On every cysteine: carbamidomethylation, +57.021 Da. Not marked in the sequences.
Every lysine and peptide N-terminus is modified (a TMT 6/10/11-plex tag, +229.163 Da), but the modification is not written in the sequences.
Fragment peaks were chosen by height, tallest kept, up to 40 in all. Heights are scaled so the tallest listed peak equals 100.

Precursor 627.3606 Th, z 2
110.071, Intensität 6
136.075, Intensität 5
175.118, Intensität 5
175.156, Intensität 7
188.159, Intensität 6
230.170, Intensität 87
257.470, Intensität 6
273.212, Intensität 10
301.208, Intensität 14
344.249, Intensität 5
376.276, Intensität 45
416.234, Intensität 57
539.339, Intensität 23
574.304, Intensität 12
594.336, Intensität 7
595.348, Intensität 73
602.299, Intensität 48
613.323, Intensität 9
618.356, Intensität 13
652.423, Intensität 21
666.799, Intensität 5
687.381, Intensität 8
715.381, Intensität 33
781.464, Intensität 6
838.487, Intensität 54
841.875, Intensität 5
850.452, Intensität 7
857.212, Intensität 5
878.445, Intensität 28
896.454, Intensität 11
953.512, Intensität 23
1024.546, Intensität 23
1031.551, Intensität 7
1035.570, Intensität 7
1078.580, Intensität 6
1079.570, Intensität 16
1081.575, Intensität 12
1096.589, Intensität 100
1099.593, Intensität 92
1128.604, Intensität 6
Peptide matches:
1. ADGELYK: secure
Mods: only the fixed ones; Chemical formula: C51[13C]8H94N10[15N]2O17; Calculated mass: 1252.7069 Da; Precursor error: -0.2 ppm; Explained intensity: 53%; Observed mass: 1252.707 Da; Order taken from the database: none
Annotated peaks: 136.075 [immonium Y]; 230.170 [intact tag]; 273.212 [a1]; 301.208 [b1]; 376.276 [y1]; 416.234 [b2]; 539.339 [y2]; 574.304 [a4]; 602.299 [b4]; 618.356 [parent-H2O²⁺]; 652.423 [y3]; 715.381 [b5]; 781.464 [y4]; 838.487 [y5]; 850.452 [a6]; 878.445 [b6]; 953.512 [y6]

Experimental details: The sample material stems from Felis catus. Experimental condition: material: kidney medulla. The sample was digested using trypsin. The mass spectrometer used for acquisition was Orbitrap Fusion Lumos.